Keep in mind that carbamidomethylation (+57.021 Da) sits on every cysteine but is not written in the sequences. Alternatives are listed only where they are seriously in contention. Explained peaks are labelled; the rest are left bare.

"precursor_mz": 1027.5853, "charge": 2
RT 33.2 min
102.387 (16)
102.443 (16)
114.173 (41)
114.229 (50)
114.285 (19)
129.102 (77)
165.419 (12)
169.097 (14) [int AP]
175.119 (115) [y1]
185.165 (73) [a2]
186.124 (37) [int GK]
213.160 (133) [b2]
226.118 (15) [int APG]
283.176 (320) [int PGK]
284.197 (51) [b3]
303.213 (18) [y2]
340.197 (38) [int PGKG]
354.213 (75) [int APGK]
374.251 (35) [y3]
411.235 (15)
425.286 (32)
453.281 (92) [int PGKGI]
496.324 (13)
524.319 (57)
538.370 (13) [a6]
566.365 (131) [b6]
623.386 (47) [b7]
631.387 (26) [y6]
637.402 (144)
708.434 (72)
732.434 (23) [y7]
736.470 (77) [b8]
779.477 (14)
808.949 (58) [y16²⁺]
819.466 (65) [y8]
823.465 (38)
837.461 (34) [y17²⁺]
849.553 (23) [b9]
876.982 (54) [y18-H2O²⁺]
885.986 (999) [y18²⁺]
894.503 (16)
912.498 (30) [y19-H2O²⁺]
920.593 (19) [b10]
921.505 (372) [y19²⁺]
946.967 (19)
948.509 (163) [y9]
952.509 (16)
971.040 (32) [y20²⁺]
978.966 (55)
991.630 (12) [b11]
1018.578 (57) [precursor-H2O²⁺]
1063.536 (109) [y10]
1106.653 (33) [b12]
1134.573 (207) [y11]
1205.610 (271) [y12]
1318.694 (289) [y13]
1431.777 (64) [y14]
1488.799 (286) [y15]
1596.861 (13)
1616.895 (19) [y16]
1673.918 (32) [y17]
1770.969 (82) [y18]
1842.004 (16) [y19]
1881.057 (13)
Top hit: IVAPGKGILAADESTGSIAKR (0.99)
Molecular formula: C89H156N26O29
Monoisotopic mass: 2053.1532 Da
Explained intensity: 86%
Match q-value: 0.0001
Protein: Fructose-bisphosphate aldolase A (ALDOA, P04075)
Protein's organism: Homo sapiens
Neutral mass: 2053.156 Da
Stretches of unproven order: G16-I18

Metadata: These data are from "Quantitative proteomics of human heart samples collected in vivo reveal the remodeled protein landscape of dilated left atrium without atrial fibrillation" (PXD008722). Derived from Homo sapiens. Protein cleavage by trypsin. Recorded with HCD fragmentation (instrument: Q Exactive).